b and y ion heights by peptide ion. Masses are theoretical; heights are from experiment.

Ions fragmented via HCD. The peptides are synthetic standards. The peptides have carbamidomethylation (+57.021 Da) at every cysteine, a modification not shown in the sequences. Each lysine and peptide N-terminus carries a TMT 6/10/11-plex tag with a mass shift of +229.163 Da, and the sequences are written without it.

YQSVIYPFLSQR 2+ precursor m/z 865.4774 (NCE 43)
m/z 175.119 (I=58) y1
m/z 303.178 (I=10) y2
m/z 390.210 (I=12) y3
m/z 393.234 (I=60) b1
m/z 503.294 (I=12) y4
m/z 521.292 (I=63) b2
m/z 608.324 (I=86) b3
m/z 707.393 (I=100) b4
m/z 747.415 (I=40) y6
m/z 820.477 (I=83) b5
m/z 910.478 (I=20) y7
m/z 983.540 (I=37) b6
m/z 1023.562 (I=17) y8
m/z 1122.631 (I=7) y9
m/z 1209.663 (I=19) y10
m/z 1337.721 (I=10) y11

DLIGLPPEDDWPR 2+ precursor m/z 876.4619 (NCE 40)
m/z 175.119 (I=31) y1
m/z 272.172 (I=27) y2
m/z 345.197 (I=100) b1
m/z 458.251 (I=91) y3
m/z 506.230 (I=1) y8(2+)
m/z 571.365 (I=34) b3
m/z 573.278 (I=35) y4
m/z 628.387 (I=87) b4
m/z 688.305 (I=10) y5
m/z 741.471 (I=37) b5
m/z 838.524 (I=1) b6
m/z 914.400 (I=5) y7
m/z 1011.453 (I=35) y8
m/z 1124.537 (I=2) y9
m/z 1181.559 (I=15) y10
m/z 1294.643 (I=8) y11
m/z 1407.727 (I=9) y12

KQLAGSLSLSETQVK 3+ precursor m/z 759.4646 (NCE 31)
m/z 294.218 (I=3) b1(2+)
m/z 352.729 (I=5) y4(2+)
m/z 358.247 (I=6) b2(2+)
m/z 376.276 (I=64) y1
m/z 414.789 (I=15) b3(2+)
m/z 450.308 (I=20) b4(2+)
m/z 475.344 (I=47) y2
m/z 478.818 (I=11) b5(2+)
m/z 517.308 (I=3) y7(2+)
m/z 522.334 (I=45) b6(2+)
m/z 578.876 (I=58) b7(2+)
m/z 587.428 (I=3) b1
m/z 603.403 (I=32) y3
m/z 622.392 (I=100) b8(2+)
m/z 678.934 (I=55) b9(2+)
m/z 704.450 (I=50) y4
m/z 715.487 (I=2) b2
m/z 722.450 (I=50) b10(2+)
m/z 786.972 (I=53) b11(2+)
m/z 833.493 (I=32) y5
m/z 837.496 (I=33) b12(2+)
m/z 899.608 (I=5) b4
m/z 901.525 (I=32) b13(2+)
m/z 920.525 (I=68) y6
m/z 951.059 (I=21) b14(2+)
m/z 956.629 (I=5) b5
m/z 1033.609 (I=21) y7
m/z 1043.661 (I=8) b6
m/z 1120.641 (I=30) y8
m/z 1156.745 (I=8) b7
m/z 1233.725 (I=5) y9
m/z 1243.777 (I=8) b8
m/z 1320.757 (I=3) y10
m/z 1356.861 (I=5) b9
m/z 1377.779 (I=6) y11
m/z 1443.894 (I=2) b10
m/z 1448.816 (I=5) y12
m/z 1572.936 (I=3) b11

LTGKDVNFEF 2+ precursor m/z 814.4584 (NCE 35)
m/z 166.086 (I=2) y1
m/z 343.254 (I=23) b1
m/z 444.302 (I=9) b2
m/z 487.308 (I=100) b5(2+)
m/z 501.323 (I=3) b3
m/z 536.842 (I=14) b6(2+)
m/z 593.863 (I=59) b7(2+)
m/z 667.398 (I=26) b8(2+)
m/z 731.919 (I=38) b9(2+)
m/z 973.608 (I=6) b5
m/z 1072.677 (I=1) b6
m/z 1184.615 (I=4) y8
m/z 1186.720 (I=3) b7
m/z 1285.663 (I=8) y9

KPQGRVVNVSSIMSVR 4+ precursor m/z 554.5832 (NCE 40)
m/z 175.119 (I=100) y1
m/z 274.187 (I=6) y2
m/z 294.218 (I=28) b1(2+)
m/z 303.176 (I=3) y5(2+)
m/z 342.559 (I=13) b5(3+)
m/z 361.219 (I=15) y3
m/z 375.582 (I=3) b6(3+)
m/z 406.773 (I=12) b3(2+)
m/z 408.604 (I=2) b7(3+)
m/z 435.284 (I=7) b4(2+)
m/z 446.619 (I=15) b8(3+)
m/z 479.642 (I=4) b9(3+)
m/z 492.260 (I=31) y4
m/z 508.652 (I=11) b10(3+)
m/z 537.663 (I=14) b11(3+)
m/z 546.298 (I=3) y10(2+)
m/z 575.358 (I=4) b12(3+)
m/z 587.428 (I=11) b1
m/z 605.344 (I=15) y5
m/z 612.403 (I=3) b7(2+)
m/z 669.424 (I=17) b8(2+)
m/z 692.376 (I=21) y6
m/z 702.393 (I=5) y13(2+)
m/z 762.475 (I=7) b10(2+)
m/z 779.408 (I=31) y7
m/z 805.991 (I=21) b11(2+)
m/z 814.949 (I=27) y15(2+)
m/z 862.533 (I=4) b12(2+)
m/z 878.476 (I=9) y8
m/z 992.519 (I=9) y9
m/z 1091.588 (I=4) y10
m/z 1190.656 (I=4) y11

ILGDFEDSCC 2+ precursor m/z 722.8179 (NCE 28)
m/z 179.048 (I=100) y1
m/z 339.079 (I=68) y2
m/z 343.254 (I=20) b1
m/z 426.111 (I=12) y3
m/z 456.338 (I=20) b2
m/z 513.360 (I=7) b3
m/z 541.138 (I=3) y4
m/z 628.387 (I=61) b4
m/z 670.181 (I=2) y5
m/z 775.455 (I=51) b5
m/z 904.498 (I=54) b6
m/z 1019.525 (I=74) b7
m/z 1106.557 (I=62) b8
m/z 1266.587 (I=37) b9

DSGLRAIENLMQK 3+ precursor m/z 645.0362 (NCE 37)
m/z 345.197 (I=38) b1
m/z 376.276 (I=100) y1
m/z 379.722 (I=25) b5(2+)
m/z 504.334 (I=62) y2
m/z 536.303 (I=38) b8(2+)
m/z 593.325 (I=38) b9(2+)
m/z 602.335 (I=12) b4
m/z 635.375 (I=75) y3
m/z 649.867 (I=38) b10(2+)
m/z 715.387 (I=25) b11(2+)
m/z 722.929 (I=25) y10(2+)
m/z 748.459 (I=25) y4
m/z 751.440 (I=12) y11(2+)
m/z 779.416 (I=25) b12(2+)
m/z 794.956 (I=75) y12(2+)
m/z 862.502 (I=38) y5
m/z 991.544 (I=12) y6

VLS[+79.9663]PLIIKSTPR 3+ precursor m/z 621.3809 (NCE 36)
m/z 175.119 (I=58) y1
m/z 272.172 (I=23) y2
m/z 329.239 (I=54) b1
m/z 373.219 (I=3) y3
m/z 409.258 (I=6) y5(2+)
m/z 442.323 (I=21) b2
m/z 460.251 (I=10) y4
m/z 465.800 (I=17) y6(2+)
m/z 522.342 (I=18) y7(2+)
m/z 578.884 (I=4) y8(2+)
m/z 627.411 (I=100) y9(2+)
m/z 817.509 (I=8) y5
m/z 930.593 (I=10) y6
m/z 1043.677 (I=7) y7